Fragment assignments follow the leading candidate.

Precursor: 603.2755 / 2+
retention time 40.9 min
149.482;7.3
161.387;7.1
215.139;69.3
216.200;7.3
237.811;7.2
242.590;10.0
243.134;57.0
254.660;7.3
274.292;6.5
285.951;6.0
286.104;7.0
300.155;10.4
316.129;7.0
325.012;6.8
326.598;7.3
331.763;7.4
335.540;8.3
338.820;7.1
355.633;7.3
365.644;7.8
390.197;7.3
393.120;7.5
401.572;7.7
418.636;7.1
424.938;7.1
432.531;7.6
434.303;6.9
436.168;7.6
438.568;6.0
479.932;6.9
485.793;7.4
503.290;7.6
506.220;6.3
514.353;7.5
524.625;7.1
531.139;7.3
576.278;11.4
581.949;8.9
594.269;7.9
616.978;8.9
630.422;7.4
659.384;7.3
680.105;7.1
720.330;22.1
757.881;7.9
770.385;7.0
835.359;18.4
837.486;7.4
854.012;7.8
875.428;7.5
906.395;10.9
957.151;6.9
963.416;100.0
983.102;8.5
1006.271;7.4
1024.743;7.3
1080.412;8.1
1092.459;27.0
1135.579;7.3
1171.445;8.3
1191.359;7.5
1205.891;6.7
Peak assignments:
ion	m/z
y3+	390.197
y4+	576.278
y6+	720.330
y7+	835.359
y8+	906.395
y9+	963.416
y10+	1092.459
b2+	243.134
b3+	300.155
a2+	215.139
parent-H2O++	594.269
Match: IEGADGSWQDK
Reliability: 99%
Other contenders: n/a
Calculated mass: 1204.5360 Da | Mass error: +0.3 ppm | Explained intensity: 48% | Bonds covered: 7 of 10 | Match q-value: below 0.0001 | Organism: Chlamydomonas reinhardtii | Residues the ladder does not order: G6-S7, Q9-K11

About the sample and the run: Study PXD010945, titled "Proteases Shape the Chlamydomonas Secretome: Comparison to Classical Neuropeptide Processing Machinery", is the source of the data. Sample origin: Chlamydomonas reinhardtii. Sample details: material: soluble secretome of mating gametes; extract: SDS-PAGE gel slice, tryptic digest. Proteins were subjected to digestion with trypsin. The instrument in this experiment was Orbitrap Fusion.